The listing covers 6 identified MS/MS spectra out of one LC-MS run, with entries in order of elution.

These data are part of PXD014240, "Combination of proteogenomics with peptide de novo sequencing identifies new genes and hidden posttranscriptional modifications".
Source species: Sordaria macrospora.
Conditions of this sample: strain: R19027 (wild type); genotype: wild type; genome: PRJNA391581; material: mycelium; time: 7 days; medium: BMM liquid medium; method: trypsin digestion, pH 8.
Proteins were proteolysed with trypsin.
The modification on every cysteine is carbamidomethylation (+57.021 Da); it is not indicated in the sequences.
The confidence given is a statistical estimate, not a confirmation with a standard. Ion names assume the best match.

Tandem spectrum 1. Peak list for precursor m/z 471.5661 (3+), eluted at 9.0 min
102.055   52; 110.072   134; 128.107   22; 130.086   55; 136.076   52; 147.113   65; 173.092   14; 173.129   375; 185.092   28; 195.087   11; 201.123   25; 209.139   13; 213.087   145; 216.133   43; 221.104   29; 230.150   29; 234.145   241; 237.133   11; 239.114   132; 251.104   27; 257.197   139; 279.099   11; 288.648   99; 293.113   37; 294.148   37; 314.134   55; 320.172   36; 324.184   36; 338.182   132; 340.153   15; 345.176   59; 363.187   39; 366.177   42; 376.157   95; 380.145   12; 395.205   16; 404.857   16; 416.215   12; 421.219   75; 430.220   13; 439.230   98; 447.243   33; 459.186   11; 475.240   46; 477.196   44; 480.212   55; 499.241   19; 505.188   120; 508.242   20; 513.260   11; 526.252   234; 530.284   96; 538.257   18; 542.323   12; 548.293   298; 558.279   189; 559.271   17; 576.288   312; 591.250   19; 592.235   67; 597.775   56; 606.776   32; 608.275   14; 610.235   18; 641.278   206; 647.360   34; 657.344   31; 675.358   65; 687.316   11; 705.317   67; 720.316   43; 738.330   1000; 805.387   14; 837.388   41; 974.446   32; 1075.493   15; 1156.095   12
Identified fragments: 102.055 E immonium, 110.072 H immonium, 130.086 y1-NH3, 136.076 Y immonium, 147.113 y1, 173.092 y3-H2O(2+), 173.129 a2, 185.092 int PD-CO, 201.123 b2, 209.139 int HV-CO, 213.087 int PD, 216.133 y2-H2O, 221.104 int HT-H2O, 234.145 y2, 237.133 int HV, 239.114 int HT, 251.104 int DY-CO, 279.099 int DY, 288.648 b5(2+), 293.113 int YE, 320.172 b3-H2O, 338.182 b3, 345.176 y3-H2O, 363.187 y3, 380.145 int YES, 404.857 y10(3+), 421.219 b4-H2O, 439.230 b4, 475.240 int HTHV, 508.242 y4-H2O, 526.252 y4, 538.257 y9(2+), 548.293 a5, 558.279 b5-H2O, 576.288 b5, 597.775 y10-H2O(2+), 641.278 y5, 647.360 a6, 657.344 b6-H2O, 675.358 b6, 720.316 y6-H2O, 738.330 y6, 837.388 y7, 974.446 y8, 1075.493 y9
Potential peptides:
- SIHTHVPDYESK | 99%
PTMs: none; Monoisotopic mass: 1411.6732 Da; Intensity explained: 80%; Bonds covered: 10 of 11; Residues whose order the peaks leave open: S1-I2

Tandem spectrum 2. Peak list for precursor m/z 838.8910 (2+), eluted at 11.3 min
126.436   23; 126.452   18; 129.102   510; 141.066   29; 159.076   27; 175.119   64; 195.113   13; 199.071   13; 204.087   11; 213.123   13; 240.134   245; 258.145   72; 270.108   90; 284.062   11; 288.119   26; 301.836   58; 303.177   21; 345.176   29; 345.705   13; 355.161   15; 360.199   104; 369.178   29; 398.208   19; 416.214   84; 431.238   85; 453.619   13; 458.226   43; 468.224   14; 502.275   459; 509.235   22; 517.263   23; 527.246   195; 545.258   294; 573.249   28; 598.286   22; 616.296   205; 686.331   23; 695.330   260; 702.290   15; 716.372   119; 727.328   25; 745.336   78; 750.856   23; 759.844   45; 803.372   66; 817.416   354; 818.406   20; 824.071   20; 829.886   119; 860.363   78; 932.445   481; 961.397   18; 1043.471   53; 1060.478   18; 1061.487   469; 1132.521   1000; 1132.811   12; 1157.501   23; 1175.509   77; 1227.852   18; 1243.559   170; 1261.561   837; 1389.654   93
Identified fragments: 141.066 b2-H2O, 159.076 b2, 175.119 y1, 240.134 int EK-H2O, 258.145 int EK, 270.108 b3-H2O, 288.119 b3, 303.177 y2, 345.176 int SEK, 360.199 y3, 398.208 b4-H2O, 416.214 b4, 431.238 y4, 458.226 int EKEA, 502.275 y5, 517.263 a5, 527.246 b5-H2O, 545.258 b5, 598.286 b6-H2O, 616.296 b6, 686.331 y13-H2O(2+), 695.330 y13(2+), 716.372 y7, 727.328 b7-H2O, 745.336 b7, 750.856 y14-H2O(2+), 803.372 y15(2+), 817.416 y8, 829.886 precursor-H2O(2+), 860.363 b8, 932.445 y9, 1060.478 b10, 1061.487 y10, 1132.521 y11, 1157.501 b11-H2O, 1175.509 b11, 1243.559 y12-H2O, 1261.561 y12, 1389.654 y13
Potential peptides:
- ASEKEAEDTVDAAGQR | 99%
PTMs: none; Monoisotopic mass: 1675.7649 Da; Intensity explained: 87%; Bonds covered: 15 of 15; Residues whose order the peaks leave open: none

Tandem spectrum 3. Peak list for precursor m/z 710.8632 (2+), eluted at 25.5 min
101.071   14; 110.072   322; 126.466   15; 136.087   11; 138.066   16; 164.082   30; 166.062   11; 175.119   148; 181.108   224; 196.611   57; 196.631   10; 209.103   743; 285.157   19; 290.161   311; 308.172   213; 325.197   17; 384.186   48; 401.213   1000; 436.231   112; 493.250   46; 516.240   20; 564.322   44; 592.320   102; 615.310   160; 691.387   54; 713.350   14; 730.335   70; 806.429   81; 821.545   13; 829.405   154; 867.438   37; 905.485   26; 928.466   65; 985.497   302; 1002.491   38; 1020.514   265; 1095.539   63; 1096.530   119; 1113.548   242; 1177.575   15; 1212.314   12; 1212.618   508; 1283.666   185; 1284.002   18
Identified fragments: 101.071 Q immonium, 110.072 H immonium, 175.119 y1, 181.108 a2, 209.103 b2, 285.157 int VQG, 290.161 b3-H2O, 308.172 b3, 384.186 y3-NH3, 401.213 y3, 436.231 b4, 493.250 b5, 516.240 y4, 564.322 a6, 592.320 b6, 615.310 y5, 691.387 b7, 730.335 y6, 829.405 y7, 905.485 b9, 928.466 y8, 985.497 y9, 1002.491 b10-H2O, 1020.514 b10, 1095.539 y10-H2O, 1096.530 y10-NH3, 1113.548 y10, 1212.618 y11, 1283.666 y12
Potential peptides:
- HAVQGVVDVDPER | 99%
PTMs: none; Monoisotopic mass: 1419.7106 Da; Intensity explained: 94%; Bonds covered: 11 of 12; Residues whose order the peaks leave open: P11-E12

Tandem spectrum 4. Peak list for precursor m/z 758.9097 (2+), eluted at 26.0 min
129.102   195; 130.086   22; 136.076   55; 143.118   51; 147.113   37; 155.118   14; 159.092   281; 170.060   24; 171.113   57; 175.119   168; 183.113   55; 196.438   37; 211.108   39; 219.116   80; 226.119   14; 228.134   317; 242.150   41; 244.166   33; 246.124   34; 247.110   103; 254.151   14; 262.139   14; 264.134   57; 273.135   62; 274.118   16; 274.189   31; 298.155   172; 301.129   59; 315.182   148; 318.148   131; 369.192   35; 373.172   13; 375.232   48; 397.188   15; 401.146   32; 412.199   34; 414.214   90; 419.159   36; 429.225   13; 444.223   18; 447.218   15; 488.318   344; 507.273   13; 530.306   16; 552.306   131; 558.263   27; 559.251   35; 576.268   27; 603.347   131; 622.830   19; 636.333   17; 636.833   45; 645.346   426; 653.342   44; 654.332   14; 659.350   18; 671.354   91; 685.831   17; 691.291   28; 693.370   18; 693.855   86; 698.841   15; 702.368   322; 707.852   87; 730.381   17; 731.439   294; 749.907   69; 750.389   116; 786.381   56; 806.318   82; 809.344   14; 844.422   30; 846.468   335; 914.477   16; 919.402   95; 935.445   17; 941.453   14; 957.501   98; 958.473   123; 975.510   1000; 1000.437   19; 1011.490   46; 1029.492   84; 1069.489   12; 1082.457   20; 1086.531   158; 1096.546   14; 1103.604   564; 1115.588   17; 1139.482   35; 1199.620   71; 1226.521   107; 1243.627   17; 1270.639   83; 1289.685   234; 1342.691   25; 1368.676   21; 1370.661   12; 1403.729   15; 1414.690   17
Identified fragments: 159.092 W immonium, 175.119 y1, 211.108 b2-NH3, 228.134 b2, 273.135 int NW-CO, 274.189 y2, 301.129 int NW, 315.182 int WK, 373.172 int KED, 375.232 y3, 397.188 b3-NH3, 414.214 b3, 429.225 int NWK, 444.223 int WKE, 488.318 y4, 552.306 y9(2+), 558.263 int NWKE, 559.251 int WKED, 603.347 y5, 636.833 y10-NH3(2+), 645.346 y10(2+), 653.342 b5-H2O, 671.354 b5, 693.855 y11-NH3(2+), 702.368 y11(2+), 731.439 y6, 749.907 precursor-H2O(2+), 750.389 precursor-NH3(2+), 786.381 b6, 846.468 y7, 914.477 b7, 957.501 y8-H2O, 975.510 y8, 1011.490 b8-H2O, 1029.492 b8, 1103.604 y9, 1243.627 b10, 1289.685 y10, 1342.691 b11, 1403.729 y11
Potential peptides:
- INWKEDKDLTVR | 99%
PTMs: none; Monoisotopic mass: 1515.8045 Da; Intensity explained: 69%; Bonds covered: 11 of 11; Residues whose order the peaks leave open: none
Likely also present: QYSGYLDDEANDK (2+), giving 147.113 y1, 262.139 y2, 447.218 y4, 691.291 y6, 806.318 y7, 919.402 y8, 1082.457 y9, 1139.482 y10, 1226.521 y11

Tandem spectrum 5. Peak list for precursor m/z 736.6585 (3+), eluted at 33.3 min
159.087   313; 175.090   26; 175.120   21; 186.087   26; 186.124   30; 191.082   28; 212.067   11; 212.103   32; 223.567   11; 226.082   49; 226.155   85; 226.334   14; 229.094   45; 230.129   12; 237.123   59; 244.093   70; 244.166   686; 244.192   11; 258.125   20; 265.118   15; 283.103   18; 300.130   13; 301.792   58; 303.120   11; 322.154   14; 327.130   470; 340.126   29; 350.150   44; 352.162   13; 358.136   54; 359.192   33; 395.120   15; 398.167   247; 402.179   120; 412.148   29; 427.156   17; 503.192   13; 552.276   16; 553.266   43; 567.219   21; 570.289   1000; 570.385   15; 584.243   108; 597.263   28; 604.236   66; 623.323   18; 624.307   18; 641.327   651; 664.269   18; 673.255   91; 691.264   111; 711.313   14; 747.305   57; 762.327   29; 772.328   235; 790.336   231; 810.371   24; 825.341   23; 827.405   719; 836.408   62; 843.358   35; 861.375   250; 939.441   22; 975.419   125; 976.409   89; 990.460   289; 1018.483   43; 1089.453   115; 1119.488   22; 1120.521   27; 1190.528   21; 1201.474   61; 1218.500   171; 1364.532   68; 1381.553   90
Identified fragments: 186.087 int AN, 212.103 int PN, 226.082 int NE-H2O, 226.155 y2-H2O, 229.094 int NN, 230.129 int WA-CO, 237.123 y4(2+), 244.093 int NE, 244.166 y2, 258.125 int WA, 265.118 b2, 300.130 int ANN, 322.154 int YW-CO, 327.130 int PND, 340.126 int HSD, 350.150 int YW, 358.136 int NNE, 359.192 y3, 398.167 int APND, 402.179 b3, 427.156 int HSDS, 503.192 int YHSD, 552.276 y5-H2O, 553.266 y5-NH3, 570.289 y5, 604.236 b5, 623.323 y6-H2O, 624.307 y6-NH3, 641.327 y6, 673.255 b6-H2O, 691.264 b6, 772.328 b7-H2O, 790.336 b7, 810.371 y7-NH3, 827.405 y7, 843.358 b8-H2O, 861.375 b8, 975.419 b9, 990.460 y8, 1089.453 b10, 1201.474 b11-NH3, 1218.500 b11, 1364.532 b12-NH3, 1381.553 b12
Potential peptides:
- TYHSDSVANNEYWAPNDPK | 99%
PTMs: none; Monoisotopic mass: 2206.9556 Da; Intensity explained: 84%; Bonds covered: 15 of 18; Residues whose order the peaks leave open: T1-Y2, S4-D5, P18-K19

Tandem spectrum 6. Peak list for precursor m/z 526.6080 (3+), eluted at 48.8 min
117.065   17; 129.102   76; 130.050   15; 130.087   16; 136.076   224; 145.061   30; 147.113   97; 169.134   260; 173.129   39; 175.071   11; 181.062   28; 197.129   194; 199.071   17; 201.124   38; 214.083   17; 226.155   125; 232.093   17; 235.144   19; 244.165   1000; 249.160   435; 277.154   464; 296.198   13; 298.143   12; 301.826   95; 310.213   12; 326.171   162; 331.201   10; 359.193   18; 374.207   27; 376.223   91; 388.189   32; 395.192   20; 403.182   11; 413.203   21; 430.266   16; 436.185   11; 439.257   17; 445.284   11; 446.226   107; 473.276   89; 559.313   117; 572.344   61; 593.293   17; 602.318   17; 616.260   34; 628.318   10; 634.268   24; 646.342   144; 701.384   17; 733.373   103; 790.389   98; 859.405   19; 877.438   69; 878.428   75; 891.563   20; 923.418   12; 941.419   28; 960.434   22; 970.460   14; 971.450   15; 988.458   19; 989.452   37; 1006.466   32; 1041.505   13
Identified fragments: 117.065 int SG-CO, 129.102 y1-H2O, 130.087 y1-NH3, 136.076 Y immonium, 145.061 int SG, 147.113 y1, 169.134 int VP-CO, 173.129 int SL-CO, 175.071 int SS, 197.129 int VP, 201.124 int SL, 214.083 int SGS-H2O, 226.155 y2-H2O, 232.093 int SGS, 244.165 y2, 249.160 a2, 277.154 b2, 296.198 int VPV, 326.171 int PVE, 359.193 y3, 376.223 b3, 403.182 int SLSD, 413.203 int PVES, 445.284 a4, 446.226 y4, 473.276 b4, 559.313 y5, 572.344 b5, 646.342 y6, 701.384 b6, 733.373 y7, 790.389 y8, 859.405 y9-H2O, 988.458 y10-H2O, 989.452 y10-NH3, 1006.466 y10
Potential peptides:
- LYVPVESGSSLSDPK | 99%
PTMs: none; Monoisotopic mass: 1576.7985 Da; Intensity explained: 86%; Bonds covered: 13 of 14; Residues whose order the peaks leave open: L1-Y2